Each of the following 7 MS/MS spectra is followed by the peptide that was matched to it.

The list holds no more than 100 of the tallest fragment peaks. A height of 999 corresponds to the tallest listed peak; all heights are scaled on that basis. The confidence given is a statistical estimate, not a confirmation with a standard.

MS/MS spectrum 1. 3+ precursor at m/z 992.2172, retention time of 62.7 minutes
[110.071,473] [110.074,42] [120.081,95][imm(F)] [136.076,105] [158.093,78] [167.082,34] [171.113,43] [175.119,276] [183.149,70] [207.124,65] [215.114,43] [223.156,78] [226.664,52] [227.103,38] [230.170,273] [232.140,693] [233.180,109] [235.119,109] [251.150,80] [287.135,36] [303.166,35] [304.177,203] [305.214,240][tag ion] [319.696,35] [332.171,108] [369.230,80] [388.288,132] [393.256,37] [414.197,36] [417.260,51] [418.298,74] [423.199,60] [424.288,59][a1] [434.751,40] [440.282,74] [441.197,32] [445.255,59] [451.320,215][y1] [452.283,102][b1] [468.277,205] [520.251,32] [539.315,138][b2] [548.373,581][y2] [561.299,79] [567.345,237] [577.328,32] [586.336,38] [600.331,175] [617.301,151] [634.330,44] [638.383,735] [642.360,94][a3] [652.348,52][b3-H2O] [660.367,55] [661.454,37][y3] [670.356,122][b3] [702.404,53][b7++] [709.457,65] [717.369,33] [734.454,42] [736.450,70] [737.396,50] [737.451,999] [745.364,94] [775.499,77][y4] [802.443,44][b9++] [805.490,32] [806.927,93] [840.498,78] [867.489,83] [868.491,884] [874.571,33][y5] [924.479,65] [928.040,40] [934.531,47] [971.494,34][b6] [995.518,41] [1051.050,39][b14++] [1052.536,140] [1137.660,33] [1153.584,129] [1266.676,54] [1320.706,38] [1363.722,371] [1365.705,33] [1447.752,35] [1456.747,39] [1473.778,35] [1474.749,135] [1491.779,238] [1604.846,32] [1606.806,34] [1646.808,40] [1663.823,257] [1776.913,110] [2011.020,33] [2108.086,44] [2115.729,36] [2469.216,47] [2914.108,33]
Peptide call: [+304.2071]-FSMPGFK[+304.2071]AEGPEVDVNLPK[+304.2071] (highly likely)
Monoisotopic mass: 2973.6456 Da; Precursor error: -5.3 ppm; Bonds covered: 11 of 18; Source protein: Neuroblast differentiation-associated protein AHNAK (AHNAK, Q09666)

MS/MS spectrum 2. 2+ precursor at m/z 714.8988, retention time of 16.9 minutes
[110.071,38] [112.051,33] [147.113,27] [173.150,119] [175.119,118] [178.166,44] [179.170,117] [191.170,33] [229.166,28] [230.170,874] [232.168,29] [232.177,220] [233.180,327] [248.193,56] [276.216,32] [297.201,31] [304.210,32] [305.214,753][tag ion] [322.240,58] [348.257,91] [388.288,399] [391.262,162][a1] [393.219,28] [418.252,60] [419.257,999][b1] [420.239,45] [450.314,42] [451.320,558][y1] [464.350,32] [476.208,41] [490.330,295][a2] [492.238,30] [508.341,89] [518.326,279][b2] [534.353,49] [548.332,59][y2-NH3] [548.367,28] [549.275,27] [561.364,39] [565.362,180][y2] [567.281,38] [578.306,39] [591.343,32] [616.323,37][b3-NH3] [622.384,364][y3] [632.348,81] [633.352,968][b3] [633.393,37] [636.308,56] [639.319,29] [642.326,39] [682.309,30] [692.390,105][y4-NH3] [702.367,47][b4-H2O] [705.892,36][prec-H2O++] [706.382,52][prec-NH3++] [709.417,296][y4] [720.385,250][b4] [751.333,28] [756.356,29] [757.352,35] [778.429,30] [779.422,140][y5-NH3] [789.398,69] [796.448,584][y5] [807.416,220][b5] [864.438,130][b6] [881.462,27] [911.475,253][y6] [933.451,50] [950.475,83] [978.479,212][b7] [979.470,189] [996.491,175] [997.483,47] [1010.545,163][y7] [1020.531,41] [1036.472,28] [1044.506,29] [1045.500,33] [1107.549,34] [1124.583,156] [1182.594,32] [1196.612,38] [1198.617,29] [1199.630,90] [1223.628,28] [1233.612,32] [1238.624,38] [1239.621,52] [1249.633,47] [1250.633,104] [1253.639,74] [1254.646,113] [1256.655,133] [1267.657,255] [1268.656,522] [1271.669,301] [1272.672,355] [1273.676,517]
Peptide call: [+304.2071]-NVDSSGNK[+304.2071] (almost certain)
Monoisotopic mass: 1427.7866 Da; Precursor error: -2.5 ppm; Bonds covered: 7 of 7; Source protein: Scaffold attachment factor B1 (SAFB, Q15424)

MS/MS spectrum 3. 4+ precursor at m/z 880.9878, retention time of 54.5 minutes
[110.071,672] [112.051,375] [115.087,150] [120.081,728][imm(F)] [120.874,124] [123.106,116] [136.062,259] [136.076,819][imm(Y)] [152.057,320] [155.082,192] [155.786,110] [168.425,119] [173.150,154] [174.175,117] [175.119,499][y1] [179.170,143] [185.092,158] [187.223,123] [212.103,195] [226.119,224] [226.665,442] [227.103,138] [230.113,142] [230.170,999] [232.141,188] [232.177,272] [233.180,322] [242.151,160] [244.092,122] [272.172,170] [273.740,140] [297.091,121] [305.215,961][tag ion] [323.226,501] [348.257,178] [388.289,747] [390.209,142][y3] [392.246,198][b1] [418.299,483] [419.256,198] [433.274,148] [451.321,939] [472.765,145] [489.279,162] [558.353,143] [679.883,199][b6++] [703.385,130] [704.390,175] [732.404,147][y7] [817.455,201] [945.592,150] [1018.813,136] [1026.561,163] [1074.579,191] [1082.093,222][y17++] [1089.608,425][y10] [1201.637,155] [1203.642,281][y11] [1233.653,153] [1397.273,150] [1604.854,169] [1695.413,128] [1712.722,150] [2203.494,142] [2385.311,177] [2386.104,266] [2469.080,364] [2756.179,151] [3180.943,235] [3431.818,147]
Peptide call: [+304.2071]-SYENQK[+304.2071]PPFDAK[+304.2071]NPFLAAVTTNR (highly likely)
Monoisotopic mass: 3519.9296 Da; Precursor error: -2.1 ppm; Bonds covered: 7 of 22; Source protein: NADPH--cytochrome P450 reductase (POR, P16435)

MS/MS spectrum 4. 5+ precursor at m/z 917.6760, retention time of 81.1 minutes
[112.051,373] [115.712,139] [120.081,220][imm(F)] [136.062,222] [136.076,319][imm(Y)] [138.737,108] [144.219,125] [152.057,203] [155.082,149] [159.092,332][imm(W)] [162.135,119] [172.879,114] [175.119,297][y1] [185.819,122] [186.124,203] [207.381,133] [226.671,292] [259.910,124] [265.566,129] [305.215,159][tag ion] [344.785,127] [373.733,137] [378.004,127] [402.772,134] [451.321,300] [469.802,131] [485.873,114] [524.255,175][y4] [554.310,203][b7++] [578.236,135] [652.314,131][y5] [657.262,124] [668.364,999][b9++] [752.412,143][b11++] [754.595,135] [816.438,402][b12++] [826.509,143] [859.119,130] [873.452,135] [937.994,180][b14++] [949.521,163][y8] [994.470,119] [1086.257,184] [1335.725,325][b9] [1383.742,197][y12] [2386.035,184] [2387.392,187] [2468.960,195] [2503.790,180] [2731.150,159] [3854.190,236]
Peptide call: [+304.2071]-RALEAFDLDPAQWGVNVQPYSGSPANLAVYTALLQPHDR (highly likely)
Monoisotopic mass: 4583.3522 Da; Precursor error: -1.9 ppm; Bonds covered: 10 of 38; Source protein: Serine hydroxymethyltransferase, mitochondrial (SHMT2, P34897)

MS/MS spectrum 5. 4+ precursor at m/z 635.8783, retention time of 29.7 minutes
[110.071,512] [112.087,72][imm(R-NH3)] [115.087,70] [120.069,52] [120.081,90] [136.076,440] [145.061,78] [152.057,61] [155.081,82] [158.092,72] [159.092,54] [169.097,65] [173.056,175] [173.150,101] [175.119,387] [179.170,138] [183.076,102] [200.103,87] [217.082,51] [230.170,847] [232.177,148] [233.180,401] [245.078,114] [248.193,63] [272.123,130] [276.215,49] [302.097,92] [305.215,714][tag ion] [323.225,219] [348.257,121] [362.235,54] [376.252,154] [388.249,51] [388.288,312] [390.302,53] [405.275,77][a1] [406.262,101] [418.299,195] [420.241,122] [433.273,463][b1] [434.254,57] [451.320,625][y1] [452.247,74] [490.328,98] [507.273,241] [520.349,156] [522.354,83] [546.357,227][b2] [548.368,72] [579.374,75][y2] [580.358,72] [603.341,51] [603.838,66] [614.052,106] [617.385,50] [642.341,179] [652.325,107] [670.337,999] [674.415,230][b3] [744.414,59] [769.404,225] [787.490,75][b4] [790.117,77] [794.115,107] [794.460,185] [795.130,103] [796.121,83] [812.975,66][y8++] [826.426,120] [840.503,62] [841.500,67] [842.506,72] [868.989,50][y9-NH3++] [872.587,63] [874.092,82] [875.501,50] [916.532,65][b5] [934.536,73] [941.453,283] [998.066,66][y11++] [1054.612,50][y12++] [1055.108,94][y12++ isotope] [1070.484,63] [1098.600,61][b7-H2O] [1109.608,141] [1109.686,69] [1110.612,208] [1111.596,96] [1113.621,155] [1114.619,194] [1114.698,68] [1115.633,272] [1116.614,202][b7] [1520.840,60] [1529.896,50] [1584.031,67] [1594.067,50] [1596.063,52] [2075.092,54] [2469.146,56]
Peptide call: [+304.2071]-QLQLEAEEQRK[+304.2071]QK[+304.2071] (almost certain)
Monoisotopic mass: 2539.4904 Da; Precursor error: -2.5 ppm; Bonds covered: 8 of 12; Source protein: Leucine-rich repeat-containing protein 47 (LRRC47, Q8N1G4)

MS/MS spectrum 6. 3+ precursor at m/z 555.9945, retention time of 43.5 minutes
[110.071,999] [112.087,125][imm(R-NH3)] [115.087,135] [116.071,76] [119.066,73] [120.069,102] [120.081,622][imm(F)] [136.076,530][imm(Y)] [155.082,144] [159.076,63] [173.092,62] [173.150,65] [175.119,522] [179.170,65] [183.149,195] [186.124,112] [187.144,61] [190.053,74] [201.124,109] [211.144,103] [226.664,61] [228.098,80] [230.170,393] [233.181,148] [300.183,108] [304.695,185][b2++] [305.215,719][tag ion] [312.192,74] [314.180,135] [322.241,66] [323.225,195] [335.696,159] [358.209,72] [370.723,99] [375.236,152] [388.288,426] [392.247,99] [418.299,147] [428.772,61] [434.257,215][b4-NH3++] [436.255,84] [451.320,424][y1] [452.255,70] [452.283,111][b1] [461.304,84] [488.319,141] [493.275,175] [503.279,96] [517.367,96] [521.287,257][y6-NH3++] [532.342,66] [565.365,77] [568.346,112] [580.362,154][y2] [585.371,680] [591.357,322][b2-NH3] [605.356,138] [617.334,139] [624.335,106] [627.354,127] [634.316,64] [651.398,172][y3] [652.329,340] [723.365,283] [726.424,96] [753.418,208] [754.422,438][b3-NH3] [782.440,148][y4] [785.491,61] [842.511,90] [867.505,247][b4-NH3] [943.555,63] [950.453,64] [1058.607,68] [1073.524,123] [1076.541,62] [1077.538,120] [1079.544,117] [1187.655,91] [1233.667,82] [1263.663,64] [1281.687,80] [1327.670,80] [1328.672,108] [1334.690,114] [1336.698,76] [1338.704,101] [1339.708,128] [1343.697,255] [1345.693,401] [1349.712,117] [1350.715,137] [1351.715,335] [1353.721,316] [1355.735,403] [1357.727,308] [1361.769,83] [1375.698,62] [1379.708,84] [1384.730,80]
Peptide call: [+304.2071]-FRYLMAEK[+304.2071] (almost certain)
Monoisotopic mass: 1664.9569 Da; Precursor error: +2.8 ppm; Bonds covered: 6 of 7; Source protein: L-lactate dehydrogenase B chain (LDHB, P07195)

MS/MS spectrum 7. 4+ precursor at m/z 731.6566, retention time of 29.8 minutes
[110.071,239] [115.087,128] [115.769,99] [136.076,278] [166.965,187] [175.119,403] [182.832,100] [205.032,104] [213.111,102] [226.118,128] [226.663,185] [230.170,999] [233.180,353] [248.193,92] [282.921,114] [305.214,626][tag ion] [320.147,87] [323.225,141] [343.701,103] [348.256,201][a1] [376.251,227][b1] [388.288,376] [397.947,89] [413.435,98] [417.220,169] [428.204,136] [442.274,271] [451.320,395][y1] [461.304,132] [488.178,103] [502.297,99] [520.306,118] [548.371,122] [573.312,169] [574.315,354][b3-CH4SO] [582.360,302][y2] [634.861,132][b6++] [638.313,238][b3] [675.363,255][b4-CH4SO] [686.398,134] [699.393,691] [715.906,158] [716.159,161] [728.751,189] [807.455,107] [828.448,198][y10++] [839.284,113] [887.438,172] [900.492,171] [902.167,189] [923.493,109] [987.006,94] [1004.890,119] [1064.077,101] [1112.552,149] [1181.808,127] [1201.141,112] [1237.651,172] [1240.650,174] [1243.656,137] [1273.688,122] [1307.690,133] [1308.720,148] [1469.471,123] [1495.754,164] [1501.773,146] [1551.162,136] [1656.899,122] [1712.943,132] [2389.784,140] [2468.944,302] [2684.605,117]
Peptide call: [+304.2071]-AM[+15.9949]DTPK[+304.2071]PAGGDEK[+304.2071]DMK[+304.2071] (highly likely)
Monoisotopic mass: 2922.5937 Da; Precursor error: +1.2 ppm; Bonds covered: 5 of 15; Source protein: Proliferation marker protein Ki-67 (MKI67, P46013)

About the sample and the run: Derived from Homo sapiens. Sample details: strain: LNCaP; material: nuclear lysate. Proteolysis: trypsin. Mass spectrometer Orbitrap Exploris 480, fragmentation HCD.